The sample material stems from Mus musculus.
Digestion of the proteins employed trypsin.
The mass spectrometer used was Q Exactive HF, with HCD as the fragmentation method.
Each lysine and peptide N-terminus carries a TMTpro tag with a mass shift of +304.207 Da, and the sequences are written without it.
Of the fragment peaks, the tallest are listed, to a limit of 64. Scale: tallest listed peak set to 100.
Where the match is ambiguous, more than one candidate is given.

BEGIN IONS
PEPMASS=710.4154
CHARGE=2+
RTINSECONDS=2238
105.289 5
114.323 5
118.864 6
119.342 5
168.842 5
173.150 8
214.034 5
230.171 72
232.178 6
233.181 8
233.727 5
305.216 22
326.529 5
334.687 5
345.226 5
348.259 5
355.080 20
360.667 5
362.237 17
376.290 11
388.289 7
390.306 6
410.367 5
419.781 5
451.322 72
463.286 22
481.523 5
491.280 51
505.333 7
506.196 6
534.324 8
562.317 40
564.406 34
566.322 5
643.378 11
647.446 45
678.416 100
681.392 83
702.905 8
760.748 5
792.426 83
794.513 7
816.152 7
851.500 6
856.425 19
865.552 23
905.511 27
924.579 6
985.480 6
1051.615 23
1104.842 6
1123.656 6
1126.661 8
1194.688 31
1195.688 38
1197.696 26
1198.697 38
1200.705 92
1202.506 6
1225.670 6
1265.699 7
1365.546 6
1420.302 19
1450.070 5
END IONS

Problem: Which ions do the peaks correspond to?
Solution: intact tag = 305.216; b(1) = 362.237; y(1) = 451.322; a(2) = 463.286; b(2) = 491.280; a(3) = 534.324; b(3) = 562.317; y(2) = 564.406; y(3)-CH4SO = 647.446; parent-CH4SO++ = 678.416; b(5)-CH4SO = 792.426; y(4)-CH4SO = 794.513; b(5) = 856.425; y(5)-CH4SO = 865.552; b(6)-CH4SO = 905.511

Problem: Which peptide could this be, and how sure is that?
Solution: GEAFM(ox)LK - strong

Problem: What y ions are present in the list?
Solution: y1 and y2.